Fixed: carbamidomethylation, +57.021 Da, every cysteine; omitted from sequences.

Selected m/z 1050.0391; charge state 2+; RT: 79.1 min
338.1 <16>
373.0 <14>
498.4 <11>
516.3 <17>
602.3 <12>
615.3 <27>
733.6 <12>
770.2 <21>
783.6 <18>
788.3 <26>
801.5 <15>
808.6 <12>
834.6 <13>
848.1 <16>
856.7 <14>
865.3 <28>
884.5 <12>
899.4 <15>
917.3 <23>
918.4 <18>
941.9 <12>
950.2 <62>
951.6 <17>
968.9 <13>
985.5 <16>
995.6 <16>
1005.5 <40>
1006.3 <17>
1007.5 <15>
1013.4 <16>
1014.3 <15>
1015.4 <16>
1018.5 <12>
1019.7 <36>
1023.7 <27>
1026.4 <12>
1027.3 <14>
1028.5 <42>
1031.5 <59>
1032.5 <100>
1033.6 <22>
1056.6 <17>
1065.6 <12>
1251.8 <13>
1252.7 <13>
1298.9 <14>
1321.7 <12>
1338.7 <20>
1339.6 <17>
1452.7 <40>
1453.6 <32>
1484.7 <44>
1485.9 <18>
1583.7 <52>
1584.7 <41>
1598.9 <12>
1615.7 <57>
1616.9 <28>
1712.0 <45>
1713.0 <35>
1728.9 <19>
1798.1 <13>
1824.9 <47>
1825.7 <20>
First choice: TVGLIYNSGEQNSVVQIQK with a sodium ion in place of a proton (+21.982 Da); the site is not settled 90%
Protein match: Putative ABC transport system substrate-binding protein (HNR31_001954, A0A7W0BY26)
Residues: 175-193
Taxon: Thermaerobacillus caldiproteolyticus
Peak identities: 516.3 = y4; 615.3 = y5; 801.5 = y7; 808.6 = y14++; 950.2 = y17++; 1056.6 = b10; 1251.8 = y11; 1252.7 = y11 iso1; 1321.7 = y12-NH3; 1338.7 = y12; 1339.6 = y12 iso1; 1452.7 = y13; 1453.6 = y13 iso1; 1484.7 = b14; 1485.9 = b14 iso1; 1583.7 = b15; 1584.7 = b15 iso1; 1615.7 = y14; 1712.0 = b16; 1713.0 = b16 iso1; 1728.9 = y15; 1824.9 = b17

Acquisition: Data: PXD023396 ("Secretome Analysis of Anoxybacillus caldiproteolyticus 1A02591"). Sample source (organism): Thermaerobacillus caldiproteolyticus. Culture supernatant after 12 h at 55°C in casein medium; proteins precipitated with TCA/acetone, denatured in guanidine-HCl, reduced, alkylated, trypsin digested, ZipTip C18 desalted; LC-MS/MS on LTQ Orbitrap Elite. Sample conditions: strain: 1A02591; material: culture supernatant (secretome); medium: casein medium (0.3% casein, 0.2% yeast extract, artificial seawater, pH 7.5); time: 12 h growth at 55°C; extract: TCA/acetone precipitated proteins, trypsin digest; genome: JAEILW000000000. Proteins were subjected to digestion with trypsin. Mass spectrometer LTQ Orbitrap Elite, fragmentation CID. MS2 resolution: low (0.5 m/z tolerance).